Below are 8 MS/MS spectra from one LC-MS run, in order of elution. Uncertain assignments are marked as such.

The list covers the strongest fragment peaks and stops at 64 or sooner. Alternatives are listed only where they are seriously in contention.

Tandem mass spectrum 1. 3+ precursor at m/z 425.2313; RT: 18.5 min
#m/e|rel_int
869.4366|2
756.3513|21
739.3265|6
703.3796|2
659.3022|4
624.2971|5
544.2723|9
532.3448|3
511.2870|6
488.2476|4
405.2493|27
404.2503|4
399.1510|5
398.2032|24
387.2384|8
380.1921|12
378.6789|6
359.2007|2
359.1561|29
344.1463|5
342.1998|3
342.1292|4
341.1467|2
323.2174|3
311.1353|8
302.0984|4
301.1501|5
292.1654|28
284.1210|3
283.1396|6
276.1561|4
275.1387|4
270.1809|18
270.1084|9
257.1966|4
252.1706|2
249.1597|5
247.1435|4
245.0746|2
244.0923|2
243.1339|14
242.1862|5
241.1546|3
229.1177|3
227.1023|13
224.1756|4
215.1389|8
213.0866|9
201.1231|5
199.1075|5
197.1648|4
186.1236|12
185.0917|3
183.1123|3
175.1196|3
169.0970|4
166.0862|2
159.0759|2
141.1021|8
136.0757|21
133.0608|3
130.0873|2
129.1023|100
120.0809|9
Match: IYKIPDGKPEN, probability 0.98
Error: +0.5 ppm
Explained intensity: 35%
Specificity: one end was not made by the enzyme
Order taken from the database: I1-K3, G7-K8, P9-E10
Fragment ions:
ion	m/z
y1	133.0608
imm. Y	136.0757
y2-H2O	244.0923
y2-NH3	245.0746
a2	249.1597
int PDG	270.1084
int DGK	301.1501
y3-H2O	341.1467
y3-NH3	342.1292
y3	359.1561
y7++	378.6789
b3-H2O	387.2384
int PDGK	398.2032
b3	405.2493
y5	544.2723
int PDGKPE	624.2971
y6	659.3022
y7-NH3	739.3265
y7	756.3513
y8	869.4366

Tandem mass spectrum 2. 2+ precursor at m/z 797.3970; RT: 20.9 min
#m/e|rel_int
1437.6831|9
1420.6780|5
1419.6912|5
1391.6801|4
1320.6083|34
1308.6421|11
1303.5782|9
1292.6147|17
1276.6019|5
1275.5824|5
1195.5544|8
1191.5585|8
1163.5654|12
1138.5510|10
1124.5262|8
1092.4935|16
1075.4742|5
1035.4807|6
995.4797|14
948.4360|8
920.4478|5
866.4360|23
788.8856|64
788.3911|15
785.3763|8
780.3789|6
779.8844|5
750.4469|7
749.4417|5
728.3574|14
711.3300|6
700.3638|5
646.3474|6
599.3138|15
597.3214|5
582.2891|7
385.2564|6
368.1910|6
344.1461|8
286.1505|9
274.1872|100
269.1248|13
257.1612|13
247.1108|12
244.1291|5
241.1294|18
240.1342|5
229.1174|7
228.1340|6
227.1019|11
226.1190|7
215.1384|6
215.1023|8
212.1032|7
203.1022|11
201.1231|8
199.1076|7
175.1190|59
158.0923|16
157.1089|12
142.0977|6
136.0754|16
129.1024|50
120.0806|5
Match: RELAEEGYSGVEVR, probability 0.99
Error: -0.0 ppm
Explained intensity: 72%
Specificity: one end was not made by the enzyme
Order taken from the database: none
Fragment ions:
ion	m/z
imm. Y	136.0754
y1-H2O	157.1089
y1-NH3	158.0923
y1	175.1190
int VE-CO	201.1231
int SGV-H2O	226.1190
int VE	229.1174
int SGV	244.1291
y2-NH3	257.1612
b2-NH3	269.1248
y2	274.1872
b2	286.1505
b5-NH3	582.2891
b5	599.3138
y6	646.3474
a6	700.3638
b6-NH3	711.3300
b6	728.3574
b7	785.3763
parent-H2O++	788.3911
parent-NH3++	788.8856
y8	866.4360
a8	920.4478
b8	948.4360
y9	995.4797
b9	1035.4807
b10-NH3	1075.4742
b10	1092.4935
y10	1124.5262
a11	1163.5654
b11	1191.5585
y11	1195.5544
a12	1292.6147
b12-NH3	1303.5782
y12	1308.6421
b12	1320.6083
y13	1437.6831

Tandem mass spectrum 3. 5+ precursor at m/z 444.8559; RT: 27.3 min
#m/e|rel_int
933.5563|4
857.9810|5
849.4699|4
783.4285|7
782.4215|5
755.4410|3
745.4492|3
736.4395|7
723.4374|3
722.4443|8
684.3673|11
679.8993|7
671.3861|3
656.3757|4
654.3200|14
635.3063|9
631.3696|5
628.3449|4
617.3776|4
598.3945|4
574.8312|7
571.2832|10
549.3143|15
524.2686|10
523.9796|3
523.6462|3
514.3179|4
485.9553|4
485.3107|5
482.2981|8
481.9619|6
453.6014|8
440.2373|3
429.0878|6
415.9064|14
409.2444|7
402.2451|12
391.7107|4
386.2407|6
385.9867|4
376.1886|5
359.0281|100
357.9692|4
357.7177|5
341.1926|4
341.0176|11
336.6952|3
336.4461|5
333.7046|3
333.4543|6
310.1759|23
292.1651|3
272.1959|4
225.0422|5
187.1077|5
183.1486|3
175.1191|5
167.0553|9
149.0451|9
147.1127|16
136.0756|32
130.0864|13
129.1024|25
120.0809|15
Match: PPSRPTDKPLRLPLQDVYK, probability 0.99
Error: +0.2 ppm
Explained intensity: 36%
Specificity: one end was not made by the enzyme
Order taken from the database: P1-D7, P9-R11
Fragment ions:
ion	m/z
y1-H2O	129.1024
y1-NH3	130.0864
imm. Y	136.0756
y1	147.1127
y2-H2O	292.1651
y2	310.1759
int PSR	341.1926
b7++	376.1886
y3	409.2444
b11+++	415.9064
b8++	440.2373
b12+++	453.6014
b13+++	485.9553
b14+++	523.6462
b14+++ M+1	523.9796
y4	524.2686
y5-NH3	635.3063
int PSRPTD	654.3200
b12++	679.8993

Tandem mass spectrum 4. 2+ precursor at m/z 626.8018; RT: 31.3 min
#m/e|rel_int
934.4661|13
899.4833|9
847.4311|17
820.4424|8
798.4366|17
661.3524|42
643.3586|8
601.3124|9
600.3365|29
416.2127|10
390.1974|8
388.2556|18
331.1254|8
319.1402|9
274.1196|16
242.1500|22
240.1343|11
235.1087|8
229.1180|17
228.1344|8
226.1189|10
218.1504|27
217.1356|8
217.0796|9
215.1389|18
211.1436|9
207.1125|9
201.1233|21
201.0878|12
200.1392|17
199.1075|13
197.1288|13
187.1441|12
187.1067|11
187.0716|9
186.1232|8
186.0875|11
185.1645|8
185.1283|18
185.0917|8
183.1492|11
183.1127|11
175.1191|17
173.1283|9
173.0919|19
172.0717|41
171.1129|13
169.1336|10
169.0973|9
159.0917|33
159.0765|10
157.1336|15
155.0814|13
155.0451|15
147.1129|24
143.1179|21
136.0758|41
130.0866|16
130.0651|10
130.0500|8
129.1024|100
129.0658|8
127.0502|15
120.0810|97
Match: GNFSWGSEGIAK, probability 0.99
Error: +0.5 ppm
Explained intensity: 47%
Specificity: one end was not made by the enzyme
Order taken from the database: G1-N2, G6-E8, G9-I10
Fragment ions:
ion	m/z
imm. F	120.0810
y1-H2O	129.1024
y1-NH3	130.0866
y1	147.1129
b2-NH3	155.0451
imm. W	159.0917
b2	172.0717
y2-H2O	200.1392
y2-NH3	201.1233
y2	218.1504
int GIA	242.1500
b3	319.1402
int GSEG	331.1254
y4	388.2556
y7	661.3524
y8	847.4311
y9	934.4661

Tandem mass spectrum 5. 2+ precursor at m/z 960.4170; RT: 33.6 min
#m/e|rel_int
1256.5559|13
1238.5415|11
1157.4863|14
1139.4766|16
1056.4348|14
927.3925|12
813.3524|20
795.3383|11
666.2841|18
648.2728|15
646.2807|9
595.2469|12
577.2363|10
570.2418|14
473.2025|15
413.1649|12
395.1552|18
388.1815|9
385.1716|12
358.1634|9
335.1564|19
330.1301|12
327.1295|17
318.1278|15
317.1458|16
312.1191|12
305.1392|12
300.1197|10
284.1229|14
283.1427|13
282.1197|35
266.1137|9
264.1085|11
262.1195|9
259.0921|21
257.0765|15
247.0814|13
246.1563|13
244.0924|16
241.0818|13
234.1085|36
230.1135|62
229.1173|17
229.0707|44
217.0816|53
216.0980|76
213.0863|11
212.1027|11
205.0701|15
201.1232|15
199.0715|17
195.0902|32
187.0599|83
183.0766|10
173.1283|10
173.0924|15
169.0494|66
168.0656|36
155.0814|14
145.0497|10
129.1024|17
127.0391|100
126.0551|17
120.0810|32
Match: GHSPSEAFNETVEEATQS, probability 0.99
Error: +0.7 ppm
Explained intensity: 42%
Specificity: one end was not made by the enzyme
Order taken from the database: G1-H2, P4-E6, E13-A15, Q17-S18
Fragment ions:
ion	m/z
imm. F	120.0810
b2	195.0902
y2-H2O	216.0980
y2-NH3	217.0816
y2	234.1085
b3-H2O	264.1085
b3	282.1197
int EEA-H2O	312.1191
y3-H2O	317.1458
y3-NH3	318.1278
int EEA	330.1301
y3	335.1564
int VEE	358.1634
int PSEA	385.1716
y4-H2O	388.1815
b11-H2O++	570.2418
b6-H2O	577.2363
b6	595.2469
int PSEAFN	646.2807
b7-H2O	648.2728
b7	666.2841
b8-H2O	795.3383
b8	813.3524
b9	927.3925
b10	1056.4348
b11-H2O	1139.4766
b11	1157.4863
b12-H2O	1238.5415
b12	1256.5559

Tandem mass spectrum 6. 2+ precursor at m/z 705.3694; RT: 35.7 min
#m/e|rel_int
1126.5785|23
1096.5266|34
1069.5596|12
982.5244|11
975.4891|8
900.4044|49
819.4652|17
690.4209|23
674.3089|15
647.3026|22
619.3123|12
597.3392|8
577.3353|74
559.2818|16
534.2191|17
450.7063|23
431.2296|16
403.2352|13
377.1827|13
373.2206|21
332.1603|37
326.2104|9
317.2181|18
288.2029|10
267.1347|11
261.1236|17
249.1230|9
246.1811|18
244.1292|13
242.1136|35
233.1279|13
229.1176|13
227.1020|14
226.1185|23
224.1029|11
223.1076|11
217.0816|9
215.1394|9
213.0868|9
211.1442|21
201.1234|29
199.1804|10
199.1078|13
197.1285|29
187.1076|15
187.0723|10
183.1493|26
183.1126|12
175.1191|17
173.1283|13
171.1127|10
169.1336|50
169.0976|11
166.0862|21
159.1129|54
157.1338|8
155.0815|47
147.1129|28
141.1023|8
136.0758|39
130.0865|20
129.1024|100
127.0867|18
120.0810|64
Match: SVPGSYELPYAVK, probability 0.99
Error: +0.3 ppm
Explained intensity: 43%
Specificity: one end was not made by the enzyme
Order taken from the database: S1-V2, P9-Y10
Fragment ions:
ion	m/z
y1-H2O	129.1024
y1-NH3	130.0865
imm. Y	136.0758
y1	147.1129
a2	159.1129
b2-H2O	169.0976
b2	187.1076
int PGS-H2O	224.1029
int PGS	242.1136
y2	246.1811
y3	317.2181
int PYA	332.1603
int PYAV	431.2296
int PGSYE	534.2191
y5	577.3353
int PGSYEL	647.3026
y6	690.4209
y7	819.4652
y8	982.5244
y9	1069.5596
y10	1126.5785

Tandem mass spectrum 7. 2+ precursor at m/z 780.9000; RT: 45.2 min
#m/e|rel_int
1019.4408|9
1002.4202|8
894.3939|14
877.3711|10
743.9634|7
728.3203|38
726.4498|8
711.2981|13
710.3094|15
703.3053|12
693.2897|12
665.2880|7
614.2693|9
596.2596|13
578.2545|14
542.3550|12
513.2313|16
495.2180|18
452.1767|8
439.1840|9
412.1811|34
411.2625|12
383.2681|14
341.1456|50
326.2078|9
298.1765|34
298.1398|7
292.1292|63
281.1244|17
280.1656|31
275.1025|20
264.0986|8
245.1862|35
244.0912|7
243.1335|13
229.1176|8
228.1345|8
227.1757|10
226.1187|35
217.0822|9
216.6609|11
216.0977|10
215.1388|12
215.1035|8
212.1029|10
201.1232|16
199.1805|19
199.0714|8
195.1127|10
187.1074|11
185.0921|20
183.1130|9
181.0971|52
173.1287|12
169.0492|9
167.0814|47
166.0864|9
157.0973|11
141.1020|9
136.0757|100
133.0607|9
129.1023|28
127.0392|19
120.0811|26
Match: YQPQDATTNPSLIL, probability 0.75
Fragment ions:
ion	m/z
imm. Y	136.0757
y2-H2O	227.1757
y2	245.1862
b2-NH3	275.1025
int PSL-H2O	280.1656
b2	292.1292
int PSL	298.1765
int PQD	341.1456
int PSLI	411.2625
int PQDA	412.1811
int PQDAT	513.2313
y5	542.3550
b6	703.3053
b9-NH3	1002.4202
b9	1019.4408

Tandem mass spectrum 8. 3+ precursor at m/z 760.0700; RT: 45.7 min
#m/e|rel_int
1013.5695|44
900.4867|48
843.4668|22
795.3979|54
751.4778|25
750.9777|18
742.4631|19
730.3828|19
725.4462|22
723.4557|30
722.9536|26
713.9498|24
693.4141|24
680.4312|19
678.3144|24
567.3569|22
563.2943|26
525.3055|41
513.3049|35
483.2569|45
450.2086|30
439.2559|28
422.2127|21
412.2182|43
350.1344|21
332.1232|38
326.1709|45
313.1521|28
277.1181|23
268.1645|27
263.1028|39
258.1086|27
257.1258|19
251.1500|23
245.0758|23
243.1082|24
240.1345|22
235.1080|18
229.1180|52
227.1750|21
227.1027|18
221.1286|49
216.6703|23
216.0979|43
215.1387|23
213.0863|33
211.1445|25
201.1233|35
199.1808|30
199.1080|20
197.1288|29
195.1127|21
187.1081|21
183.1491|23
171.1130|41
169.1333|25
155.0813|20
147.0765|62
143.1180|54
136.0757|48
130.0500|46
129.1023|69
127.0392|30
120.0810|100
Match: AVFEKPDILLLDEPTNHLDV, probability 0.85
Error: -0.5 ppm
Explained intensity: 19%
Specificity: one end was not made by the enzyme
Order taken from the database: A1-V2, F3-I8, L10-E13, P14-N16, H17-V20
Fragment ions:
ion	m/z
imm. F	120.0810
a2	143.1180
b2	171.1130
y4	483.2569
y7	795.3979
b8	900.4867
b9	1013.5695

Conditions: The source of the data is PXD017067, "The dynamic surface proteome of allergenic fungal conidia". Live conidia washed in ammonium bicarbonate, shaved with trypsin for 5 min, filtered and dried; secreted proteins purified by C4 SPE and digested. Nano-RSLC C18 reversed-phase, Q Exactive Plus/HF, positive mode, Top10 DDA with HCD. For digestion, trypsin was used.